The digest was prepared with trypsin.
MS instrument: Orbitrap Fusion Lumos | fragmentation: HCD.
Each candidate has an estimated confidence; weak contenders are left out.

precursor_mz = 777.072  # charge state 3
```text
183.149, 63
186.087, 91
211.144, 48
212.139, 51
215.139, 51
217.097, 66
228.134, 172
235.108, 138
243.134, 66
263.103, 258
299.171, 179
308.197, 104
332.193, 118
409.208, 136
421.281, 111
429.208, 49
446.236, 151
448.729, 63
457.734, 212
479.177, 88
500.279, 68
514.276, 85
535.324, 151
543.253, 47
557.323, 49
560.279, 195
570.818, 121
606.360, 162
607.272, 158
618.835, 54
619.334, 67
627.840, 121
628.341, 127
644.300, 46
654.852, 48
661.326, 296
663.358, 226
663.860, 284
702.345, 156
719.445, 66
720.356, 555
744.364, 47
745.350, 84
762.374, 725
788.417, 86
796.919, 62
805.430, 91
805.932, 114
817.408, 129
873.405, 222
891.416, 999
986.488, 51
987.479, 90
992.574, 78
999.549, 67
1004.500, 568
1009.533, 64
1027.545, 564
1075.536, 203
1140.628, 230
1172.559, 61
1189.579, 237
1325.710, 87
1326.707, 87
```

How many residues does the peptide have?
It has 21 residues.

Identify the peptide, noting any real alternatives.
FDTDKLPPILNALETTNNGQK, confident

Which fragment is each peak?
891.42  y8
762.37  y7
1004.50  y9
1027.55  b9
720.36  b6
661.33  y6
663.86  b12++ M+1
263.10  b2
1189.58  y11
1140.63  b10
663.36  b12++
873.41  y8-H2O
457.73  b8++
1075.54  y10
560.28  y5
299.17  internal LNA
228.13  internal LN
606.36  internal PPILNA
607.27  b5
702.35  b6-H2O
535.32  internal PPILN
446.24  y4
235.11  a2
409.21  b7++
817.41  b7
628.34  b11++ M+1
570.82  b10++
627.84  b11++
332.19  y3
805.93  y15++ M+1
421.28  internal LPPI
308.20  internal LPP
186.09  internal NA
805.43  y15++
987.48  y9-NH3
479.18  b4
1326.71  b12 M+1
1325.71  b12
514.28  b9++
745.35  y7-NH3
619.33  b11-H2O++ M+1
999.55  a9
243.13  internal LE
1009.53  b9-H2O
183.15  internal LP-CO
448.73  b8-H2O++
796.92  y15-NH3++
1172.56  y11-NH3
618.84  b11-H2O++
215.14  internal LE-CO
986.49  y9-H2O
429.21  y4-NH3
211.14  internal LP
543.25  y5-NH3
744.36  y7-H2O
644.30  y6-NH3

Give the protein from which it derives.
ATP synthase subunit beta (CTHT_0006240, G0RYC9, Chaetomium thermophilum), residues 67 to 87.